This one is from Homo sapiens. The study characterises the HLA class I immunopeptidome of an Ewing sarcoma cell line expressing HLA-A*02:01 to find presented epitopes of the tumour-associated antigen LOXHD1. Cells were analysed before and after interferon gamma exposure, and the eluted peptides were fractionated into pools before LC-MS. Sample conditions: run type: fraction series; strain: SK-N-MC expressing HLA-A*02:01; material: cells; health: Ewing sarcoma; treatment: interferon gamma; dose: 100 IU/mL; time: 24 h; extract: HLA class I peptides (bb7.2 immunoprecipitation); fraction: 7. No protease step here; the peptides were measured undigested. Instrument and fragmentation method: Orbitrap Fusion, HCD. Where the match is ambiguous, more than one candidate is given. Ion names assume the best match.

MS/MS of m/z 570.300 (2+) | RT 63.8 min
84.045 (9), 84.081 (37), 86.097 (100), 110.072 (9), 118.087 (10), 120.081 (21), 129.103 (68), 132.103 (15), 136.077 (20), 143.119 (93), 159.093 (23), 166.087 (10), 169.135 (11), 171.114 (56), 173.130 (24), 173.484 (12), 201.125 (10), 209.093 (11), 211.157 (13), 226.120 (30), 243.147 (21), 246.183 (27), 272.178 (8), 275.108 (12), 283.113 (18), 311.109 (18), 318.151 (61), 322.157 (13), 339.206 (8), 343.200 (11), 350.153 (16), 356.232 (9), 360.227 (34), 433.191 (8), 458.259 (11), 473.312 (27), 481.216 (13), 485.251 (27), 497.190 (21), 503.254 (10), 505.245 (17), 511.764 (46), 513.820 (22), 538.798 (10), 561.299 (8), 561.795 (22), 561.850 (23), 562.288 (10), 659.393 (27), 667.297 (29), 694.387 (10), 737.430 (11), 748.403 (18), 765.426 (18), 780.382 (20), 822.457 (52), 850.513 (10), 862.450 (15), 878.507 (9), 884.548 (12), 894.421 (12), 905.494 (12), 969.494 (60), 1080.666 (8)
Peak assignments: 118.09 y1 +V, 246.18 y2 +K, 360.23 y3 +N, 473.31 y4 +I, 659.39 y5 +W, 822.46 y6 +Y, 969.49 y7 +M(ox), 485.25 y7^2, 171.11 b2 +AV, 318.15 b3 +M(ox), 481.22 b4 +Y, 667.30 b5 +W, 780.38 b6 +I, 894.42 b7 +N, 511.76 b8^2 +K, 343.20 y3-NH3, 905.49 y7-CH4SO, 503.25 b8-NH3^2, 143.12 a2, 561.30 precursor-H2O^2, 561.80 precursor-NH3^2, 243.15 internal NK, 283.11 internal M(ox)Y-CO, 311.11 internal M(ox)Y, 322.16 internal YW-CO, 350.15 internal YW, 356.23 internal INK, 497.19 internal M(ox)YW, 84.08 Imm-K-NH3, 86.10 Imm-L/I, 136.08 Imm-Y, 159.09 Imm-W
Putative peptide: AVM(ox)YWINKV (0.99)
Modified residues: oxidation on M3
Molecular formula: C54H82N12O13S
Calculated mass: 1138.5845 Da
Cleavages seen: 7 of 8
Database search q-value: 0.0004
Neutral mass: 1138.585 Da
Order taken from the database: A1-V2